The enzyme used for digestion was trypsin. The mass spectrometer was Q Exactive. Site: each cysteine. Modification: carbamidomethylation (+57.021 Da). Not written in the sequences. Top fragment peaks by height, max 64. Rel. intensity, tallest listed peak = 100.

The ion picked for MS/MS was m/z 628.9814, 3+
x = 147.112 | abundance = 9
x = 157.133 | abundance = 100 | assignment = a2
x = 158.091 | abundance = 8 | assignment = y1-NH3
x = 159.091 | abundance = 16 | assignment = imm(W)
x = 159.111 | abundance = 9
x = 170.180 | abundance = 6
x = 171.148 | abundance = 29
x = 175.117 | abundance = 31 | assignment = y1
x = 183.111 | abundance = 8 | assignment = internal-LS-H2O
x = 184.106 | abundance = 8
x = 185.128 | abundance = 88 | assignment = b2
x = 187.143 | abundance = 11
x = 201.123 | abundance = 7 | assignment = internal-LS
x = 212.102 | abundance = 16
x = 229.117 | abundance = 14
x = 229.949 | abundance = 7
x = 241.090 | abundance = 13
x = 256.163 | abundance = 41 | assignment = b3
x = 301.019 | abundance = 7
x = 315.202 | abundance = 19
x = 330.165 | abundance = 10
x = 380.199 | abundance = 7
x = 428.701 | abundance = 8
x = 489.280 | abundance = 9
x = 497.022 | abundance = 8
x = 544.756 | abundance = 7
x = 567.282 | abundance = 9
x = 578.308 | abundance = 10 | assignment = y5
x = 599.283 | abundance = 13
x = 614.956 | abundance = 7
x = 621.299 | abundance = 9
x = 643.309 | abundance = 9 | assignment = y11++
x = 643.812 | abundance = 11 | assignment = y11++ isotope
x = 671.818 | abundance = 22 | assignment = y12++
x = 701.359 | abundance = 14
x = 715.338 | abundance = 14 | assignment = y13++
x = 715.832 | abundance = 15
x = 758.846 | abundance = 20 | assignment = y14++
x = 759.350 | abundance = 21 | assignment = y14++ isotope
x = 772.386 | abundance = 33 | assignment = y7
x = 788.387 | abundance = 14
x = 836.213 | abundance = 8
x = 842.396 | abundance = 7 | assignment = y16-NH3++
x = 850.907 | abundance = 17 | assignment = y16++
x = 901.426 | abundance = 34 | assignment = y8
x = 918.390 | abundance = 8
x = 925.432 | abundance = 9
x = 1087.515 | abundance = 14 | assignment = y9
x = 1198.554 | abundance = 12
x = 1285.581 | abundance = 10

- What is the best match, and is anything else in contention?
  1. ALALSSGPTWEGHSMGKR | confident, 99%